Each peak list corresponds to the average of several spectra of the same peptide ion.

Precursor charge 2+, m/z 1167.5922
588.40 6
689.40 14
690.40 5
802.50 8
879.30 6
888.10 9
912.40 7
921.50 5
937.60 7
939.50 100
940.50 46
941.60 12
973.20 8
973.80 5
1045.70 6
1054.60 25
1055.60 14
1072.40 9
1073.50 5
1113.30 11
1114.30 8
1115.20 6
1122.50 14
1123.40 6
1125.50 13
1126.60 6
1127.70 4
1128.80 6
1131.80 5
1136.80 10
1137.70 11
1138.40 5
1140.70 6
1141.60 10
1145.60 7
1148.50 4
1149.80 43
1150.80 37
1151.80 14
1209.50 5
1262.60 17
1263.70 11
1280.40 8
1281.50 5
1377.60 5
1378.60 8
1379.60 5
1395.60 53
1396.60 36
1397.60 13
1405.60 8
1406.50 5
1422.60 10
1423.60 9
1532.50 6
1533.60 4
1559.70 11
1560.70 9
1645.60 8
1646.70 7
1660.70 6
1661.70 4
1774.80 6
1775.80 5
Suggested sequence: LLYAVNTHC[+57.0215]HADHITGSGVLR, 99%
Share of listed intensity explained: 61% | Cleavages seen: 10 of 20
Assignments:
- 939.50: y9
- 1395.60: b12
- 940.50: y9 isotope
- 1396.60: b12 isotope
- 1054.60: y10 or y19++
- 1262.60: y12
- 689.40: y7
- 1125.50: y11
- 1559.70: y14
- 1263.70: y12 isotope
- 1422.60: y13
- 888.10: y16++
- 1560.70: y14 isotope
- 1423.60: y13 isotope
- 1072.40: b9
- 1378.60: b12-NH3
- 1405.60: y13-NH3
- 1645.60: b14
- 802.50: y8
- 912.40: b8
- 1646.70: b14 isotope
- 1126.60: y11 isotope
- 1660.70: y15
- 588.40: y6
- 1774.80: y16
- 921.50: y9-H2O
- 1406.50: y13-NH3 isotope
- 1209.50: b10
- 1377.60: b12-H2O
- 690.40: y7 isotope
- 1379.60: b12-NH3 isotope
- 1073.50: b9 isotope
- 1661.70: y15 isotope

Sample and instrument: Material from Rattus norvegicus was analysed. MS/MS fragmentation: CID. MS2 resolution: low (0.5 m/z tolerance).